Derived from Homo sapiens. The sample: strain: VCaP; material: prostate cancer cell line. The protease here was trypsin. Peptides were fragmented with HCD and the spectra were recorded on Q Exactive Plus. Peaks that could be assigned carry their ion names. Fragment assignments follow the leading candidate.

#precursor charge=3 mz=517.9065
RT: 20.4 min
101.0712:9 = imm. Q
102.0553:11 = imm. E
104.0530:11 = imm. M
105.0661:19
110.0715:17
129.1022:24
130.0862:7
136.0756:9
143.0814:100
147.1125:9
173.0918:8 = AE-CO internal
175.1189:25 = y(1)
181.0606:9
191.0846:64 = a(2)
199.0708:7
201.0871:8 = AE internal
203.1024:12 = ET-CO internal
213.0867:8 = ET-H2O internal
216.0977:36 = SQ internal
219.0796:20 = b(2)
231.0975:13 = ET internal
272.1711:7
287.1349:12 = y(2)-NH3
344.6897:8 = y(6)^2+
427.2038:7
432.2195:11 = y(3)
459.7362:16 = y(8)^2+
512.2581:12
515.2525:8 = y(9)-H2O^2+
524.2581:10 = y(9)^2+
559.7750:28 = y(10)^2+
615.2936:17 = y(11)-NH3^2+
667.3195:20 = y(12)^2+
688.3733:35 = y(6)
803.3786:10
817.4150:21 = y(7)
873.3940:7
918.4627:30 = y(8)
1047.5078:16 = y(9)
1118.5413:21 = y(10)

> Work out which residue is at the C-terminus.
Arginine [R].

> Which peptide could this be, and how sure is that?
SMSQAETEGAKQER - very strong

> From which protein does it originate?
GRIP and coiled-coil domain-containing protein 2 (GCC2, Q8IWJ2), residues 1338 to 1351.

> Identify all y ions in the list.
y1, y3, y6, y7, y8, y9, y10 and y12.